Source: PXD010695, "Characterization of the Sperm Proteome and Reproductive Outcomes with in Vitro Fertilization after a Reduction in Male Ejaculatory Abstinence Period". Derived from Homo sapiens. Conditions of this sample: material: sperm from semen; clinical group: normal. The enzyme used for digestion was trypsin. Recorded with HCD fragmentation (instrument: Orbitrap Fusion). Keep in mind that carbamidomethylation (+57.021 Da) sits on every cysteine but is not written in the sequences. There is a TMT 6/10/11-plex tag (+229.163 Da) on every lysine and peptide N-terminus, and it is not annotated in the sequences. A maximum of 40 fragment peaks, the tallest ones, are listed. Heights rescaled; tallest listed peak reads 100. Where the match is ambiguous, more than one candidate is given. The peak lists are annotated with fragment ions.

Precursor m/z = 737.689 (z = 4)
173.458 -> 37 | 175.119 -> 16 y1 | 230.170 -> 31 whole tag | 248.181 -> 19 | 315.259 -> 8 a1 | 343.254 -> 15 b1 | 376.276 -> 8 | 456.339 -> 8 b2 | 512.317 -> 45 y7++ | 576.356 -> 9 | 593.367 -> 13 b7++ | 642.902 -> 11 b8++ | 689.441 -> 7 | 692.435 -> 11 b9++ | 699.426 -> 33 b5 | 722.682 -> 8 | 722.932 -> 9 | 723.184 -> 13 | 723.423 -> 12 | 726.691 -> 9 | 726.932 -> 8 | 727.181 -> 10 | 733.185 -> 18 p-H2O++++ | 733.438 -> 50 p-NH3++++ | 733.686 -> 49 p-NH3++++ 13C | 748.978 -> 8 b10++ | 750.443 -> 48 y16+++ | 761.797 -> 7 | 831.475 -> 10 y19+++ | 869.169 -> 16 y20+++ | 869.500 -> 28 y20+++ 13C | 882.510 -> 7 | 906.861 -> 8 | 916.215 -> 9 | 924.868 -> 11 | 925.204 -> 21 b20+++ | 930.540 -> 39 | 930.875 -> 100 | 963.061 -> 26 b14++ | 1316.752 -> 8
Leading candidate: IIAGDKEVVIAQNDKHTGPVR
Confidence in the match: very likely
Runners-up: none in contention
PTMs: only the fixed ones
Elemental formula: C122[13C]12H226N33[15N]3O37
Calculated monoisotopic mass: 2946.7223 Da
Intensity explained: 58%
Protein: Protein transport protein Sec31A (SEC31A, O94979)
Measured neutral mass: 2946.727 Da
Stretches of unproven order: A3-D5, K6-E7, A11-D14, K15-V20